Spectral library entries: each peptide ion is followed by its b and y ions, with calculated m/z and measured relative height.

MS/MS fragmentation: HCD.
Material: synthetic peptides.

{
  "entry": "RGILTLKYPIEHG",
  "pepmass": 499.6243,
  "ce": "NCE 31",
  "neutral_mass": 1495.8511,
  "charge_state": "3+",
  "mzs": [213.0982,276.6425,327.2139,342.1408,358.1741,422.2216,440.2980,455.2249,473.2976,521.8240,541.3456,552.2776,578.3661,642.8873,654.4297,715.3409,782.5247,843.4359,945.5880],
  "intensities": [43,18,6,19,13,9,17,10,45,3,37,100,3,19,67,46,29,13,5],
  "ion": ["y_2","y_5(2+)","b_3","y_3","y_6(2+)","y_7(2+)","b_4","y_4","b_8(2+)","b_9(2+)","b_5","y_5","b_10(2+)","b_11(2+)","b_6","y_6","b_7","y_7","b_8"]
}

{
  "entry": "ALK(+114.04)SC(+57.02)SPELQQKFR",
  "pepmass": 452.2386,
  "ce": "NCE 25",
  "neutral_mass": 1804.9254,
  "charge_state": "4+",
  "mzs": [175.1190,185.1284,257.6528,322.1874,337.6682,349.1978,378.2085,381.1842,410.2454,427.2664,450.2823,474.7667,514.2984,523.2931,541.2753,566.8091,578.9700,646.8244,674.3290,690.3405,706.3995,761.3610,819.4835,948.5261,1045.5789],
  "intensities": [2,8,1,2,1,23,3,1,7,4,2,7,3,100,28,25,5,6,4,9,6,2,6,3,2],
  "ion": ["y_1","b_2","b_4(2+)","y_2","b_5(2+)","y_8(3+)","y_9(3+)","b_6(2+)","y_6(2+)","b_3","y_3","y_7(2+)","b_4","y_8(2+)","y_12(3+)","y_9(2+)","y_13(3+)","y_10(2+)","b_5","y_11(2+)","y_5","b_6","y_6","y_7","y_8"]
}

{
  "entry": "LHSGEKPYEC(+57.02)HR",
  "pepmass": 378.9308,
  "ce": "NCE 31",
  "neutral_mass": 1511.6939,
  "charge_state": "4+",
  "mzs": [175.1190,236.6079,251.1503,287.7939,312.1779,338.1823,382.6609,395.2037,421.5243,431.1872,467.2106,472.2085,495.2347,521.2536,524.2463,601.2511,631.7828,764.3145,861.3672],
  "intensities": [71,17,92,31,37,11,31,7,7,88,15,66,15,5,12,99,12,100,75],
  "ion": ["y_1","y_3(2+)","b_2","y_6(3+)","y_2","b_3","y_5(2+)","b_4","y_10(3+)","y_6(2+)","y_11(3+)","y_3","y_7(2+)","b_9(2+)","b_5","y_4","y_10(2+)","y_5","y_6"]
}

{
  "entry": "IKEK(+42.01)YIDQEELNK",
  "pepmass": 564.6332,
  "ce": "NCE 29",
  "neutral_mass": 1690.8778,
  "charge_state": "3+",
  "mzs": [147.1128,242.1863,261.1557,271.1708,352.7025,371.2289,374.2398,380.6954,409.2445,438.2089,466.7580,494.7509,503.2824,530.7873,541.3344,595.3086,632.3250,659.8299,704.3978,760.3835,789.9041,817.4818,875.4105,932.5088,988.4946,1060.5674,1151.5579,1318.6525],
  "intensities": [10,9,29,4,14,3,23,4,4,4,11,2,34,2,34,3,55,1,100,31,9,24,85,18,7,4,2,2],
  "ion": ["y_1","b_2","y_2","b_4(2+)","b_5(2+)","b_3","y_3","y_6(2+)","b_6(2+)","y_7(2+)","b_7(2+)","y_8(2+)","y_4","b_8(2+)","b_4","b_9(2+)","y_5","b_10(2+)","b_5","y_6","y_12(2+)","b_6","y_7","b_7","y_8","b_8","y_9","b_10"]
}

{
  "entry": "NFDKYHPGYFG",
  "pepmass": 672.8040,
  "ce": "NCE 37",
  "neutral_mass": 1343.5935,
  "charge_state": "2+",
  "mzs": [223.1077,262.1186,377.1456,386.1711,403.1850,443.1925,480.2221,505.2405,540.2453,668.3038,677.3042,805.3628,840.3675,968.4625,1083.4894],
  "intensities": [75,39,28,10,8,8,26,13,100,31,20,50,11,21,36],
  "ion": ["y_2","b_2","b_3","y_3","b_6(2+)","y_4","b_8(2+)","b_4","y_5","b_5","y_6","b_6","y_7","y_8","y_9"]
}

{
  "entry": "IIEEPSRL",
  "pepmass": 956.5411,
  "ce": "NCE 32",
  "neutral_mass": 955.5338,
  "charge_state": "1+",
  "mzs": [227.1754,288.2030,356.2180,472.2878,485.2606,601.3304,730.3730,825.4465,843.4570],
  "intensities": [7,2,5,49,4,35,2,12,100],
  "ion": ["b_2","y_2","b_3","y_4","b_4","y_5","y_6","b_7","y_7"]
}

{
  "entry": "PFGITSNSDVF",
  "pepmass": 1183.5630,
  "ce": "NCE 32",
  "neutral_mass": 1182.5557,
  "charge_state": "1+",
  "mzs": [245.1284,302.1499,415.2340,516.2817,717.3566,769.3363,919.4156],
  "intensities": [32,100,43,20,14,10,65],
  "ion": ["b_2","b_3","b_4","b_5","b_7","y_7","b_9"]
}

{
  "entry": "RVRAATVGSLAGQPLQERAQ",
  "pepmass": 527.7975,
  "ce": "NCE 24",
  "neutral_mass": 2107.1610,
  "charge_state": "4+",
  "mzs": [147.0764,316.1616,361.5525,374.2146,380.5596,421.2299,423.2458,449.7645,455.5967,503.2572,506.3065,513.7700,541.8251,570.3358,631.0255,631.3158,634.3651,649.3466,654.7046,739.4335,744.3999,841.4526],
  "intensities": [11,2,8,3,7,52,4,6,5,10,33,1,52,24,2,31,100,1,6,2,6,31],
  "ion": ["y_1","y_5(2+)","b_11(3+)","y_3","b_12(3+)","y_7(2+)","b_13(3+)","b_9(2+)","b_14(3+)","y_4","b_10(2+)","y_9(2+)","b_11(2+)","b_12(2+)","b_18(3+)","y_5","b_13(2+)","y_12(2+)","b_19(3+)","b_15(2+)","y_6","y_7"]
}

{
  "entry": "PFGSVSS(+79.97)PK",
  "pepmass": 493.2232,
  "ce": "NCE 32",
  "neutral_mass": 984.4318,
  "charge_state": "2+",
  "mzs": [147.1128,244.1656,245.1284,302.1499,389.1819,411.1639,488.2504,498.1960,597.2643,684.2964,741.3179,888.3863],
  "intensities": [34,61,42,16,8,5,3,9,7,14,100,82],
  "ion": ["y_1","y_2","b_2","b_3","b_4","y_3","b_5","y_4","y_5","y_6","y_7","y_8"]
}